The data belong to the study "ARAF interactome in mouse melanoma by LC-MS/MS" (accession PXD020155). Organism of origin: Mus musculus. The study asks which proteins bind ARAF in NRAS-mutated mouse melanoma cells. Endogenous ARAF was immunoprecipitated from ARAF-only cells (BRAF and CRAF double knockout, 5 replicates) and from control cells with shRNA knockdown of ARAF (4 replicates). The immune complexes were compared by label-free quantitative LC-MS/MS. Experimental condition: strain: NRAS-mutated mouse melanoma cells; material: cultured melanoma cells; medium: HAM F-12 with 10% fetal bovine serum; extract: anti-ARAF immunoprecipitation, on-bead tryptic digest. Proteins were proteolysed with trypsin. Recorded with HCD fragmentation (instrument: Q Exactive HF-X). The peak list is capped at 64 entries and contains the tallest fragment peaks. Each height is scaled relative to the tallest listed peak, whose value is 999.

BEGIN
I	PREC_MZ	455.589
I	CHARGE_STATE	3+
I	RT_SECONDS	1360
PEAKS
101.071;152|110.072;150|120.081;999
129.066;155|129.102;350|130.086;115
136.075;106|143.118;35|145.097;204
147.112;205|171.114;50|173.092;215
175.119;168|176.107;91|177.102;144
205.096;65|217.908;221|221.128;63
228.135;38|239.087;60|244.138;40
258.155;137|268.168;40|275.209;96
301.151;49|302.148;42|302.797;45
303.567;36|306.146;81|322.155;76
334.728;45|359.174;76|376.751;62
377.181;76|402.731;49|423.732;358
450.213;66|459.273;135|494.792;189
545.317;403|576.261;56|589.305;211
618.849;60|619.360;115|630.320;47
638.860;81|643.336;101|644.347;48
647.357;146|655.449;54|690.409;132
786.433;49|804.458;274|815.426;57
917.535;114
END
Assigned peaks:
y1	147.112
y2	275.209
y6	690.409
y7	804.458
y7^2+	402.731
y8	917.535
y8^2+	459.273
y9^2+	494.792
y10^2+	545.317
y11^2+	618.849
y12^2+	647.357
b2	129.066
b4	377.181
y1-H2O	129.102
y1-NH3	130.086
b4-H2O	359.174
a2	101.071
int(TA-CO)	145.097
int(TA)	173.092
int(GF-CO)	177.102
int(GF)	205.096
int(LN)	228.135
int(GFT)	306.146
Imm-F	120.081
Candidate sequences:
- AGFTALNASKEKK: confident
Modifications: none | Formula: C60H101N17O19 | Calculated monoisotopic mass: 1363.7460 Da | Matched intensity: 62% | Bonds covered: 9 of 12 | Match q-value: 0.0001 | Observed mass: 1363.745 Da